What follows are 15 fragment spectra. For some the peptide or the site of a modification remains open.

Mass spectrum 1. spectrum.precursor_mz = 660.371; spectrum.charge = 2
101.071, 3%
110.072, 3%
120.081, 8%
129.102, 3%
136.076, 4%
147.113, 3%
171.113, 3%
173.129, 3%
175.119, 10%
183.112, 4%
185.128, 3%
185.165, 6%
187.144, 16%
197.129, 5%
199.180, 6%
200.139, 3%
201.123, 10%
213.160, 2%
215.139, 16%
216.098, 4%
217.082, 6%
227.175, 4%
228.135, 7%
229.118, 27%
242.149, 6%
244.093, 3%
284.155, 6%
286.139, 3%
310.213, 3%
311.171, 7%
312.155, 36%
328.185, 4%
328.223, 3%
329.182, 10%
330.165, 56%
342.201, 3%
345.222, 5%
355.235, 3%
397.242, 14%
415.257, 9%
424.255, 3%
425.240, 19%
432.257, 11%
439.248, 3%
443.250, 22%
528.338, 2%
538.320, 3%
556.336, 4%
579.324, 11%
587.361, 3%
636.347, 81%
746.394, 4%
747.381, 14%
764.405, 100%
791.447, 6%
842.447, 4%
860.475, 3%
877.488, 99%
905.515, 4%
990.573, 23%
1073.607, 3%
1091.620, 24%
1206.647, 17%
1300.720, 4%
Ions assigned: y1 +R at 175.12; y3 +GI at 345.22; y4 +S at 432.26; y5 +F at 579.32; y6 +G at 636.35; y7 +Q at 764.41; y8 +L at 877.49; y8²⁺ at 439.25; y9 +L at 990.57; y10 +T at 1091.62; y11 +N(deam) at 1206.65; b2 +IN(deam) at 229.12; b3 +T at 330.17; b4 +L at 443.25; b5 +L at 556.34; y7-H2O at 746.39; y7-NH3 at 747.38; y10-H2O at 1073.61; b3-H2O at 312.16; b4-H2O at 425.24; b5-H2O at 538.32; a2 at 201.12; a4 at 415.26; a5 at 528.34; internal-GI at 171.11; internal-TL-CO at 187.14; internal-TL-H2O at 197.13; internal-LL-CO at 199.18; internal-TL at 215.14; internal-N(deam)T at 217.08; internal-LL at 227.18; internal-LQ at 242.15; internal-TLL-H2O at 310.21; internal-TLL at 328.22; internal-LLQ at 355.24; imm. Q at 101.07; imm. F at 120.08
Assignment: IN(deam)TLLQGFSGIR
Match confidence: 0.99
Other contenders: -

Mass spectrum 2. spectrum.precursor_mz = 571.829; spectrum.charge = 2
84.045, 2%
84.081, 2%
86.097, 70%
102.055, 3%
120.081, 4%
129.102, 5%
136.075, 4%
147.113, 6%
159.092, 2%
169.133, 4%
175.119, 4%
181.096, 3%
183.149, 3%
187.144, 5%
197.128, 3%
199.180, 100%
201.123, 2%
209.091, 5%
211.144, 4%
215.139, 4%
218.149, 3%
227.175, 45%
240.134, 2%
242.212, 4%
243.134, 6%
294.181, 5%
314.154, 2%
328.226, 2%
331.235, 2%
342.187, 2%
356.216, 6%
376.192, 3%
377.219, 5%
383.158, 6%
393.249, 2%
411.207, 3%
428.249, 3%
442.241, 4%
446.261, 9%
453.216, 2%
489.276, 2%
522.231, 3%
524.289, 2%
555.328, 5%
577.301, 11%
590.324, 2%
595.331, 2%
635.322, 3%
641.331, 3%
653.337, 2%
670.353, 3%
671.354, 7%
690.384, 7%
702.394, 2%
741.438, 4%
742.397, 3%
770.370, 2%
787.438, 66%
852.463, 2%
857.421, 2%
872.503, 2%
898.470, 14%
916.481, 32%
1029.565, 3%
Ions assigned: y1 +K at 147.11; y2 +A at 218.15; y3 +L at 331.24; y4 +S(fo) at 446.26; y5 +M at 577.30; y6 +L at 690.38; y7 +P at 787.44; y8 +E at 916.48; y9 +I at 1029.57; b2 +LI at 227.18; b3 +E at 356.22; y1-H2O at 129.10; y2-NH3 at 201.12; y4-H2O at 428.25; y8-H2O at 898.47; a2 at 199.18; a3 at 328.23; internal-PL-CO at 183.15; internal-PL at 211.14; internal-IE-CO at 215.14; internal-IE at 243.13; internal-PLM at 342.19; internal-PLMS(fo)LA at 641.33; imm. E-H2O at 84.05; imm. K-NH3 at 84.08; imm. L/I at 86.10; imm. E at 102.06
Assignment: LIEPLMS(fo)LAK
Match confidence: 0.90
Other contenders: -

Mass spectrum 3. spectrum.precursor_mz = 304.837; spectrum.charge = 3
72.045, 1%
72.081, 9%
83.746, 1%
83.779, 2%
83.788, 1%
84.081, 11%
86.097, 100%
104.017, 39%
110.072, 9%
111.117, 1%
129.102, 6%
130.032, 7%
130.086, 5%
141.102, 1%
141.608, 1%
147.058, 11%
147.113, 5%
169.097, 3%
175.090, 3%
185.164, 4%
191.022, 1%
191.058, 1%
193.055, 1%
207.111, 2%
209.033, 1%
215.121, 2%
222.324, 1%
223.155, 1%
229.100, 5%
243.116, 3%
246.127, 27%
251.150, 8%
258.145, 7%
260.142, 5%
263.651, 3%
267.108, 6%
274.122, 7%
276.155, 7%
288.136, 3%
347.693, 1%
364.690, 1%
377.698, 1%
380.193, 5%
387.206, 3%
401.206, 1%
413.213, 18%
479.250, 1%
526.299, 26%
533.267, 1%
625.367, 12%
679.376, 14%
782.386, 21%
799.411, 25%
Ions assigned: y1 +K at 147.11; y2 +E at 276.16; y3 +H at 413.21; y3²⁺ at 207.11; y4 +L at 526.30; y4²⁺ at 263.65; y5 +V at 625.37; y6 +C(pam) at 799.41; b2 +LC(pam) at 288.14; b3 +V at 387.21; y1-H2O at 129.10; y1-NH3 at 130.09; y2-H2O at 258.15; y6-NH3 at 782.39; a2 at 260.14; internal-LH-CO at 223.16; internal-C(pam)V-CO at 246.13; internal-LH at 251.15; internal-HE at 267.11; internal-C(pam)V at 274.12; internal-LHE at 380.19; imm. V at 72.08; imm. K-NH3 at 84.08; imm. L/I at 86.10; imm. H at 110.07
Assignment: LC(pam)VLHEK
Match confidence: 0.75
Other contenders: -

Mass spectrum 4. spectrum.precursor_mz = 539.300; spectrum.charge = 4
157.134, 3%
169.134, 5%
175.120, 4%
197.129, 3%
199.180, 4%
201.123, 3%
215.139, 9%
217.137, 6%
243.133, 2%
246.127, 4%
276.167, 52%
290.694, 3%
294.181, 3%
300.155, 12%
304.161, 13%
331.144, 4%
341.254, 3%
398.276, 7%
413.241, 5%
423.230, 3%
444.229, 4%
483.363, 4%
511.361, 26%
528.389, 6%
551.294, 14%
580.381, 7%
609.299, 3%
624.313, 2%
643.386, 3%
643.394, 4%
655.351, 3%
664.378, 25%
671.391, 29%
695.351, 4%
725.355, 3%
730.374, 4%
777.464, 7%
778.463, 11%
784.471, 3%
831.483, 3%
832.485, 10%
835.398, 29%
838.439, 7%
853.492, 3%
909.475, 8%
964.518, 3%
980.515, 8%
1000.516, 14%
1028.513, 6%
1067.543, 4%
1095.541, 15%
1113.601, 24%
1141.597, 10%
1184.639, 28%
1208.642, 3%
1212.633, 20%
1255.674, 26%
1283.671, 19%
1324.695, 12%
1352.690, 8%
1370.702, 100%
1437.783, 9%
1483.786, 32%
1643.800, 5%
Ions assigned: y1 +R at 175.12; y2 +T at 276.17; y6 at 730.37; y8 +NR at 1000.52; y9 +L at 1113.60; y10 +A at 1184.64; y11 +A at 1255.67; y12 +S(fo) at 1370.70; y13 +L at 1483.79; b3 +KVL at 341.25; b4 +G at 398.28; b5 +L at 511.36; b6 +C(cam) at 671.39; b7 +L at 784.47; y12-H2O at 1352.69; a5 at 483.36; a6 at 643.39; internal-LE-CO at 215.14; internal-LE at 243.13; internal-LS(fo)A at 300.16; internal-GLC(cam) at 331.14; internal-LGLC(cam) at 444.23
Assignment: KVLGLC(cam)LS(fo)AALNRPLEDTR
Match confidence: 0.45
Other contenders: -

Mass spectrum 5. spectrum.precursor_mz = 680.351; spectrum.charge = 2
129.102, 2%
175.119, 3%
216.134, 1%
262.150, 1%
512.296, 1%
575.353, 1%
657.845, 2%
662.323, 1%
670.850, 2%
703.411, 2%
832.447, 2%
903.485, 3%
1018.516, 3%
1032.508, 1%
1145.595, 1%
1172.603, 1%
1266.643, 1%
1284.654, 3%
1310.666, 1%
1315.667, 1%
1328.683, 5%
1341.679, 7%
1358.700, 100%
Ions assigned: no ion series assigned
Assignment: no confident match

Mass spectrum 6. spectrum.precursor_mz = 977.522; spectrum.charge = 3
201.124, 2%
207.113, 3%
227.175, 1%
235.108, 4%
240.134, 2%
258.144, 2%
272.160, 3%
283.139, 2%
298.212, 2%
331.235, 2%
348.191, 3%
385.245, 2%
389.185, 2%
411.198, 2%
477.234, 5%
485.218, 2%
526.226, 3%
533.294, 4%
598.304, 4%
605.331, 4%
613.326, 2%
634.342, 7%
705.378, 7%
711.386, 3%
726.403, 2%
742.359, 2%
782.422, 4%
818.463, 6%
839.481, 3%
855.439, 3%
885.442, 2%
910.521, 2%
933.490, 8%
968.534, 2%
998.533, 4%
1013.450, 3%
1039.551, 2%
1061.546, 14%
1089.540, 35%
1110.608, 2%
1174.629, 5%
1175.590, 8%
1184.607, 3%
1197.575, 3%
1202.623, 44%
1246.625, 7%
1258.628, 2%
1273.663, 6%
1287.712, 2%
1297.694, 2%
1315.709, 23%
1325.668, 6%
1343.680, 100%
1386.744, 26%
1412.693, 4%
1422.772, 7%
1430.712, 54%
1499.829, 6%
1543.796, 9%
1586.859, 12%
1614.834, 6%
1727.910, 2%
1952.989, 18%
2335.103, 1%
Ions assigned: y3 +AIK at 331.24; y5 +SD at 533.29; y6 +T at 634.34; y7 +A at 705.38; y8 +L at 818.46; y9 +D at 933.49; y10 +Q at 1061.55; y11 +N at 1175.59; y12 +A at 1246.63; y13 +P at 1343.68; y14 +S at 1430.71; y15 +I at 1543.80; y16 +A at 1614.83; y17 +L at 1727.91; b2 +SF at 235.11; b3 +I at 348.19; b4 +E at 477.23; b5 +K at 605.33; b9 at 1089.54; b10 +I at 1202.62; b11 +L at 1315.71; b12 +A at 1386.74; b13 +I at 1499.83; b14 +S at 1586.86; y5-H2O²⁺ at 258.14; y13-H2O at 1325.67; y14-H2O at 1412.69; y19-H2O²⁺ at 968.53; b10-H2O at 1184.61; b11-H2O at 1297.69; a2 at 207.11; a10 at 1174.63; a11 at 1287.71; internal-IS at 201.12; internal-II at 227.18; internal-AIS at 272.16; internal-PAN at 283.14; internal-ILA at 298.21; internal-LAIS at 385.25; internal-PANQ at 411.20; internal-PNC(cam)I at 485.22; internal-PANQD at 526.23; internal-PNC(cam)II at 598.30; internal-PNC(cam)IIL at 711.39
Assignment: SFIEKPNC(cam)IILAISPANQDLATSDAIK at M+1
Match confidence: 0.99
Other contenders: -

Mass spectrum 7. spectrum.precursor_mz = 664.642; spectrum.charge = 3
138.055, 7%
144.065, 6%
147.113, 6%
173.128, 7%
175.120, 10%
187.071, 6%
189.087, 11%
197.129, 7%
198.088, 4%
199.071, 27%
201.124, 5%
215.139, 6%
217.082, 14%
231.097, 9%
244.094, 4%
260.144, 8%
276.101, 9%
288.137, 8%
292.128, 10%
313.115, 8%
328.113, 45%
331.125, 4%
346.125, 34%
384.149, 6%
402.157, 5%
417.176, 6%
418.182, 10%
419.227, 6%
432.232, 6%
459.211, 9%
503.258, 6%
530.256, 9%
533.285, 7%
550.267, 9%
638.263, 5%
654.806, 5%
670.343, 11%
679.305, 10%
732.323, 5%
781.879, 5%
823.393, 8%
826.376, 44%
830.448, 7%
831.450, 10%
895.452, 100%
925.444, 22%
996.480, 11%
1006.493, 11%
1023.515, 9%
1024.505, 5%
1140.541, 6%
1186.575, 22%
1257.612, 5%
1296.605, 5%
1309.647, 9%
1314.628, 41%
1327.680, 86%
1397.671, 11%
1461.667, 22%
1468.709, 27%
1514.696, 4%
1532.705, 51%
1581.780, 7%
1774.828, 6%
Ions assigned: y1 +R at 175.12; y3 +WA at 432.23; y4 +T at 533.29; y5 +H at 670.34; y7 +PQ at 895.45; y8 +Q at 1023.52; y9 +Y at 1186.58; y10 +A at 1257.61; y11 +G at 1314.63; y12 +M(ox) at 1461.67; y13 +A at 1532.71; y14²⁺ +I at 823.39; y15 +E at 1774.83; b2 +DT at 217.08; b3 +E at 346.13; b4 +I at 459.21; b5 +A at 530.26; y8-NH3 at 1006.49; y8-H2O²⁺ at 503.26; y11-H2O at 1296.61; y12-CH4SO at 1397.67; y13-CH4SO at 1468.71; y13-H2O at 1514.70; b2-H2O at 199.07; b3-H2O at 328.11; a2 at 189.09; internal-TE at 231.10; internal-AM(ox)G at 276.10; internal-YQ at 292.13
Assignment: DTEIAM(ox)GAYQPQHTWAR at M+1
Match confidence: 0.99
Other contenders: -

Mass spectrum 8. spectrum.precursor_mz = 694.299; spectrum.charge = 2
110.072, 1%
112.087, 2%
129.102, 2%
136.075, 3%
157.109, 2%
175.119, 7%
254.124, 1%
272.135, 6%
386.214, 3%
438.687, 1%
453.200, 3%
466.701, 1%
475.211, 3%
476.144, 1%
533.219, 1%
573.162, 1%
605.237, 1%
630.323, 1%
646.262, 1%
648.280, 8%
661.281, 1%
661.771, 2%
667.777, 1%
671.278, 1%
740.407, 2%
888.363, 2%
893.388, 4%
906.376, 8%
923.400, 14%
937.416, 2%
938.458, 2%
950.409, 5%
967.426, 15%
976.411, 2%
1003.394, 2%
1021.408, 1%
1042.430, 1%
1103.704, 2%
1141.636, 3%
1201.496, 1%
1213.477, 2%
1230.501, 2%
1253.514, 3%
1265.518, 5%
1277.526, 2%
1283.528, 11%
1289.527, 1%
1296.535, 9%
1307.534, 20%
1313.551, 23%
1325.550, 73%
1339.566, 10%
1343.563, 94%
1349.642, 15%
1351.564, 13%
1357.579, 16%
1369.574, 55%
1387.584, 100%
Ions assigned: no ion series assigned
Assignment: unassigned

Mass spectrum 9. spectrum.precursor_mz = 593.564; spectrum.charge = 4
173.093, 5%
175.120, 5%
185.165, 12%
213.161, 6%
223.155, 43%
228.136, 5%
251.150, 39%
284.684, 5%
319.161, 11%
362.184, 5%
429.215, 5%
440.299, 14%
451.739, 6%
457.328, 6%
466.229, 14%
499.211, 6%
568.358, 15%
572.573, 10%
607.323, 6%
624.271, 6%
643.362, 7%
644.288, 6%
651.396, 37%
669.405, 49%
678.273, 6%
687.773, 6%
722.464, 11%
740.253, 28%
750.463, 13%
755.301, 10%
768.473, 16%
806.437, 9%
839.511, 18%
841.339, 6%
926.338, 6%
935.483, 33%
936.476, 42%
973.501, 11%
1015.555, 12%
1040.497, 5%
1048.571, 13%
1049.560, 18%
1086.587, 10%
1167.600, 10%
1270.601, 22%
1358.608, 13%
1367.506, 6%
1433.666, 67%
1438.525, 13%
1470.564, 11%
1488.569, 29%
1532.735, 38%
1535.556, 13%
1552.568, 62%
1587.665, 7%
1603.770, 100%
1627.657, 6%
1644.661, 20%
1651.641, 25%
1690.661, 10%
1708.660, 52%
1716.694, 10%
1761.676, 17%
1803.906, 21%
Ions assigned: y11 at 1270.60; y12 +Y at 1433.67; y13 +V at 1532.74; y14 +A at 1603.77; b4 at 440.30; b5 +Q at 568.36; b5²⁺ at 284.68; b6 +T at 669.41; b7 +V at 768.47; b8 +A at 839.51; b6-H2O at 651.40; b7-H2O at 750.46
Assignment: RLGIQTVAVYS(fo)DADRDSLHVK
Match confidence: 0.20
Other contenders: RLGIQTVAVYSDADRDS(fo)LHVK [0.15]
Localization is not certain.

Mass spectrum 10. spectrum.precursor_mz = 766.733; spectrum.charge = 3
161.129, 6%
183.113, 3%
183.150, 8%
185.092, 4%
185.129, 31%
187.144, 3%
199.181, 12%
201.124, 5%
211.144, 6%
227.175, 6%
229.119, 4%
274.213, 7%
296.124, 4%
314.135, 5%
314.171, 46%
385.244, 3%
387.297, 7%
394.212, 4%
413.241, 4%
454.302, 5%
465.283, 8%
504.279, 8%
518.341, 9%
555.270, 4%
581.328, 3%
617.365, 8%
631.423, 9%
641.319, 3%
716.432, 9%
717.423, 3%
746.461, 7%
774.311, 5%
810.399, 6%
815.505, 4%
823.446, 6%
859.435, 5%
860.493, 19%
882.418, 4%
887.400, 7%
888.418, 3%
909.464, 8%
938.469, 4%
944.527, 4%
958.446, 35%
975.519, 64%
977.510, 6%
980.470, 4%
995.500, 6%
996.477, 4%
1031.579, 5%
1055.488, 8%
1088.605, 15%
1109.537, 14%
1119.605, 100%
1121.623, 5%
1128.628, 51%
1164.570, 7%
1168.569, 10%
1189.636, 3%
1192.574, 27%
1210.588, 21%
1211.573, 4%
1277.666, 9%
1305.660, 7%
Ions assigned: y5 at 504.28; y6 +L at 617.37; y7 +V at 716.43; y8 +V at 815.51; y9 +E at 944.53; y10 +S at 1031.58; y11 +P at 1128.63; b6 at 774.31; b7 +L at 887.40; b8 +A at 958.45; b9 +P at 1055.49; b10 +L at 1168.57; internal-PSE-H2O at 296.12; internal-PSE at 314.14
Assignment: YEHWSALAPLPSEVVLSAAQK at M+2
Match confidence: 0.90
Other contenders: -

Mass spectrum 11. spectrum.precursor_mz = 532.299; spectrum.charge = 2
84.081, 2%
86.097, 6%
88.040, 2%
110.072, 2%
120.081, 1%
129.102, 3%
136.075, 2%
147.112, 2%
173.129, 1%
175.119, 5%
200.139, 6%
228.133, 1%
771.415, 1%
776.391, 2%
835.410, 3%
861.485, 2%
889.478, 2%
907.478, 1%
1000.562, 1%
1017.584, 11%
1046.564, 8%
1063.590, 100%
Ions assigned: y1 +R at 175.12; y7 at 907.48; b6 at 776.39; b7 +I at 889.48; a7 at 861.49; prec at 1063.59; imm. L/I at 86.10; imm. Y at 136.08
Assignment: RVVET(fo)YIR
Match confidence: 0.25
Other contenders: (fo)-RVVETYIR [0.15]
Localization is not certain.

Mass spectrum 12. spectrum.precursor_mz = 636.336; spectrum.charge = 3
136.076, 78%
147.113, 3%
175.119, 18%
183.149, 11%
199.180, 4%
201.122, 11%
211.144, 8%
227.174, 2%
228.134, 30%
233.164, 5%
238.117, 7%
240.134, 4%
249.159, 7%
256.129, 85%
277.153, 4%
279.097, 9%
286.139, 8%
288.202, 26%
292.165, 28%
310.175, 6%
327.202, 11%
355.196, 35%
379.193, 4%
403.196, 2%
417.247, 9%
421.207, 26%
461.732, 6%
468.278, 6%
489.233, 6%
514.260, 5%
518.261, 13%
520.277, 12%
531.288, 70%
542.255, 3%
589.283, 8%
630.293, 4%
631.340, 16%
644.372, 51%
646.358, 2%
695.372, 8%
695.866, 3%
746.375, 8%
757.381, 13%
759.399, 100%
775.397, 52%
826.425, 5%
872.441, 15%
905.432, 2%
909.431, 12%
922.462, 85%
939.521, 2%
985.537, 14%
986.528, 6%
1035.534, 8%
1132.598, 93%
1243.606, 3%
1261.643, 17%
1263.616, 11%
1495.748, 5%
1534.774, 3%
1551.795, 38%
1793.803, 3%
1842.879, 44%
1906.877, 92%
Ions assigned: y1 +R at 175.12; y2 +L at 288.20; y3 +E at 417.25; y4 +N at 531.29; y5 +I at 644.37; y6 +D at 759.40; y7 +Y at 922.46; y7²⁺ at 461.73; y9 +PL at 1132.60; y10 +E at 1261.64; y11²⁺ +K at 695.37; b2 +(fo)-NL at 256.13; b3 +V at 355.20; b4 +Y at 518.26; b5 +K at 646.36; b6 +E at 775.40; b7 +P at 872.44; b8 +L at 985.54; b10 +YD at 1263.62; y4-NH3 at 514.26; y7-NH3 at 905.43; y12-H2O at 1534.77; b2-H2O at 238.12; b6-H2O at 757.38; b6-H2O²⁺ at 379.19; a2 at 228.13; a3 at 327.20; internal-PL-CO at 183.15; internal-PL at 211.14; internal-LY-CO at 249.16; internal-LY at 277.15; internal-YD at 279.10; internal-YK at 292.17; internal-YKE-H2O at 403.20; internal-YKE at 421.21; internal-KEPL at 468.28; internal-PLYD at 489.23; internal-VYKE at 520.28; imm. Y at 136.08
Assignment: (fo)-NLVYKEPLYDINELR
Match confidence: 0.85
Other contenders: -

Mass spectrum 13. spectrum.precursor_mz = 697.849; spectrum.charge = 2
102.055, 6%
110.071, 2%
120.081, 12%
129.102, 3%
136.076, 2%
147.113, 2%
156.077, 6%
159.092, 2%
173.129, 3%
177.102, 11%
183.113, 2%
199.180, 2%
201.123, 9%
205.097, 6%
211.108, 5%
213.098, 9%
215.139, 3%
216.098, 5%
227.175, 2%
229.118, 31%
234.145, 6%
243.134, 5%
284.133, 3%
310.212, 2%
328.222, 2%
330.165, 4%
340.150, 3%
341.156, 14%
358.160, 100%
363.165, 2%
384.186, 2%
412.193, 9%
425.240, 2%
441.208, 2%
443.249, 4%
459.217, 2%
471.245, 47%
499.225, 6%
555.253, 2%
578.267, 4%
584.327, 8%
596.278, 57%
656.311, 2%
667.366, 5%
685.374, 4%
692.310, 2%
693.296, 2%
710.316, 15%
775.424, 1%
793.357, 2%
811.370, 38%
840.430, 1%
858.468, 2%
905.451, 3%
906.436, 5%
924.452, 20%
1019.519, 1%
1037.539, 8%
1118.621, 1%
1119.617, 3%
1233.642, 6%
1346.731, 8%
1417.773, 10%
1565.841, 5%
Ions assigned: y1 +H at 156.08; y2 +G at 213.10; y3 +A at 284.13; y4 +G at 341.16; y5 +A at 412.19; y6 +S at 499.23; y7 +P at 596.28; y8 +N at 710.32; y9 +T at 811.37; y10 +L at 924.45; y11 +L at 1037.54; b2 +(fo)-SL at 229.12; b3 +E at 358.16; b4 +L at 471.25; b5 +L at 584.33; b6 +T at 685.37; y7-H2O at 578.27; y8-H2O at 692.31; y8-NH3 at 693.30; y9-H2O at 793.36; y10-H2O at 906.44; y11-H2O at 1019.52; b2-H2O at 211.11; b3-H2O at 340.15; b6-H2O at 667.37; a2 at 201.12; a3 at 330.17; a4 at 443.25; internal-LL-CO at 199.18; internal-LT at 215.14; internal-TN at 216.10; internal-LL at 227.18; internal-LE at 243.13; internal-LLT-H2O at 310.21; internal-LLT at 328.22; internal-PSAGA at 384.19; internal-PSAGAG at 441.21; imm. E at 102.06; imm. H at 110.07
Assignment: (fo)-SLELLTNPSAGAGH
Match confidence: 0.85
Other contenders: -

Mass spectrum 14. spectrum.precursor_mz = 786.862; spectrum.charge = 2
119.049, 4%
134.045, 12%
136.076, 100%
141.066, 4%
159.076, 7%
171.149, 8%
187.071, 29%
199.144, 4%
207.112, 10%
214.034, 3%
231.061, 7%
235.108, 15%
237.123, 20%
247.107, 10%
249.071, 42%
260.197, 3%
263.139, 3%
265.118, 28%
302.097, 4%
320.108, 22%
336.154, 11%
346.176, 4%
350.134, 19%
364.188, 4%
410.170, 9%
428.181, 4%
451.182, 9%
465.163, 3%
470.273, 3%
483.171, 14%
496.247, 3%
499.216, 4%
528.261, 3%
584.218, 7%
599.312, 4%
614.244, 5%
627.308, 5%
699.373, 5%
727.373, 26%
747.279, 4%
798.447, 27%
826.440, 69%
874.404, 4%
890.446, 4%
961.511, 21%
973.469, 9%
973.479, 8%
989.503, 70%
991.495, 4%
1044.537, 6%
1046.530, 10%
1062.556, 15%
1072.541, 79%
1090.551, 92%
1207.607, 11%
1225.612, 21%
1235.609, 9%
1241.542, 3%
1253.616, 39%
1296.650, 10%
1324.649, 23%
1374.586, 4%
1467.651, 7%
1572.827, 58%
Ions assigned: y1 +D at 134.05; y2 +D at 249.07; y3 +A at 320.11; y4 +Y at 483.17; y5 +T at 584.22; y6 +Y at 747.28; y11 at 1374.59; b2 +VV at 199.14; b4 +DR at 470.27; b5 +E at 599.31; b6 +Q at 727.37; b6²⁺ at 364.19; b7 +V at 826.44; b8 +Y at 989.50; b9 +T at 1090.55; b10 +Y at 1253.62; b10²⁺ at 627.31; b11 +A at 1324.65; y2-H2O at 231.06; y3-H2O at 302.10; y4-H2O at 465.16; y10-H2O at 1241.54; b9-H2O at 1072.54; b10-H2O at 1235.61; a2 at 171.15; a6 at 699.37; a7 at 798.45; a8 at 961.51; a9 at 1062.56; a10 at 1225.61; a11 at 1296.65; internal-AD-CO at 159.08; internal-AD at 187.07; internal-YA-CO at 207.11; internal-YA at 235.11; internal-YT-CO at 237.12; internal-YT-H2O at 247.11; internal-VY at 263.14; internal-YT at 265.12; internal-TYA at 336.15; internal-YAD at 350.13; internal-YTY-H2O at 410.17; internal-YTY at 428.18; internal-TYAD at 451.18; internal-YTYA at 499.22; imm. Y at 136.08
Assignment: VVDREQVYTYADD
Match confidence: 0.99
Other contenders: -

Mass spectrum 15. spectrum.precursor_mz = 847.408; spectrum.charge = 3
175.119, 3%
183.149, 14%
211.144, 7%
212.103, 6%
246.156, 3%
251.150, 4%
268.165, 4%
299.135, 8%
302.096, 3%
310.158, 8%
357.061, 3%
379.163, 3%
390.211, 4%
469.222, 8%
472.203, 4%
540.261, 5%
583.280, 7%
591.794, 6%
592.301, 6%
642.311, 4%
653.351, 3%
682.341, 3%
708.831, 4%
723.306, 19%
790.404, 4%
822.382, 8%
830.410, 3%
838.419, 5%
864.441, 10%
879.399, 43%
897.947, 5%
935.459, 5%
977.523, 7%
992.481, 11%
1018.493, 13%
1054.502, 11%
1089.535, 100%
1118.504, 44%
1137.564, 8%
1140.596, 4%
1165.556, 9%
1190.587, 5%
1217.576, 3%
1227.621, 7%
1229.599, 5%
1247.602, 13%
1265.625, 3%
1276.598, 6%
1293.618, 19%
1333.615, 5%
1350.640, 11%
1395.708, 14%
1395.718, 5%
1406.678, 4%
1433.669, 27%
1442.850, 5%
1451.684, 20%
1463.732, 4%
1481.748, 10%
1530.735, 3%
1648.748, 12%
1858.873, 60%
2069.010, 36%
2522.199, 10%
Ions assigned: y1 +R at 175.12; y3 +NT at 390.21; y6 +SMD at 723.31; y7 +V at 822.38; y8 +G at 879.40; y9 +I at 992.48; y10 +P at 1089.54; y11 +T at 1190.59; y12 +G at 1247.60; b2 +NK(bio) at 469.22; b3 +A at 540.26; b4 +I at 653.35; b5 +H at 790.40; b8 +GGN at 1018.49; b9 +F at 1165.56; b9²⁺ at 583.28; b10 +Q at 1293.62; b11 +G at 1350.64; b12 +T at 1451.68; y12-H2O at 1229.60; b10-NH3 at 1276.60; b11-NH3 at 1333.62; b12-H2O at 1433.67; b13-H2O at 1530.74; a9 at 1137.56; a10 at 1265.63; internal-PI-CO at 183.15; internal-PI at 211.14; internal-IH at 251.15; internal-PIG at 268.17
Assignment: NK(bio)AIHGGNFQGTPIGVSMDNTR
Match confidence: 0.90
Other contenders: -

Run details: Organism: Arabidopsis thaliana. Proximity labeling (TurboID) was used to identify proteins near the glutaredoxin-like protein ROXY9/CEPD in Arabidopsis roots, to understand how CEPDs activate nitrogen starvation response genes through TGA1/TGA4 transcription factors. Roots from UBQ10:HA2-TurboID-ROXY9 lines (cepd quadruple mutant background) and a UBQ10:HA2-TurboID control line, grown under full-nutrition or full-to-low nitrogen transfer regimes, were biotin-labeled in 4 independent experiments. Enzyme: trypsin. Instrument | Q Exactive HF. These are deconvoluted peaks, so an ion of higher charge, the precursor included, can appear at its 1+ m/z.